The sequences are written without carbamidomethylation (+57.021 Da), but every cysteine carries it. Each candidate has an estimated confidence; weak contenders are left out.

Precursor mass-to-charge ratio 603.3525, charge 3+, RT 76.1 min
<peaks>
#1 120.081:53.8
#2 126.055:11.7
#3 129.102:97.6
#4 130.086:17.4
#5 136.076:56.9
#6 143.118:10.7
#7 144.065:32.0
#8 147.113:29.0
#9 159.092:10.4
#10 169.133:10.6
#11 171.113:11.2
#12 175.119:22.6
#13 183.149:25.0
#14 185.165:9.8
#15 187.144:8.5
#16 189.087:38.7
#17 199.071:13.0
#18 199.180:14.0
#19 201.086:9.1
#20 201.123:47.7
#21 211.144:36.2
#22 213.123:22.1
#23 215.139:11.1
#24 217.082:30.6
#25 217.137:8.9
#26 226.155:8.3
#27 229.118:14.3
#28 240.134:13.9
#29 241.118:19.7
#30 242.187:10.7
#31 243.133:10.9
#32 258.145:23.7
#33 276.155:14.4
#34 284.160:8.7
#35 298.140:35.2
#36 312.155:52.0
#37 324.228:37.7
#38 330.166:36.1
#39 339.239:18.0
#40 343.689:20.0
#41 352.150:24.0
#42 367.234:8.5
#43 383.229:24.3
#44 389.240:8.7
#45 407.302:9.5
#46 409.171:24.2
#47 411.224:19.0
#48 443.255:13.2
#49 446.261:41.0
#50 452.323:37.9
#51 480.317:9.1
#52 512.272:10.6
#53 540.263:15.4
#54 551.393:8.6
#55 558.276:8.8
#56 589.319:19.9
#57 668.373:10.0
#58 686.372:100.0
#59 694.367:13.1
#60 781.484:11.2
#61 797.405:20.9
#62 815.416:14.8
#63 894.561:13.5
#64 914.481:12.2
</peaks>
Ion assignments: y1 at 147.11, y2 at 276.16, y3 at 389.24, y4 at 446.26, y5 at 589.32, y6 at 686.37, y6(2+) at 343.69, y7 at 815.42, y8 at 914.48, b2 at 217.08, b3 at 330.17, b4 at 443.26, b7 at 781.48, b8 at 894.56, y1-H2O at 129.10, y1-NH3 at 130.09, y2-H2O at 258.15, y7-H2O at 797.41, b2-H2O at 199.07, b3-H2O at 312.16, a2 at 189.09, PE[Methyl]G internal at 298.14, PLL internal at 324.23, IKP internal at 339.24, PE[Methyl]GL internal at 411.22, IIKP internal at 452.32, PE[Methyl]GLE internal at 540.26
Hits:
1. DTIIKPLLVEPE[Methyl]GLEK, 90%
Formula: C83H142N18O26
Calculated monoisotopic mass: 1807.0343 Da
Precursor error: +0.8 ppm
Matched intensity: 55%
Backbone bonds with an ion: 12 of 15
Protein match: Alpha-2-macroglobulin (A2M, Q7SIH1)
Protein positions: 898-913
Residues whose order the peaks leave open: D1-T2, K5-L7

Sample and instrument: organism=Treponema denticola ATCC 35405. Sample conditions: strain: ATCC 35405. The enzyme used for digestion was trypsin. Acquired on Q Exactive.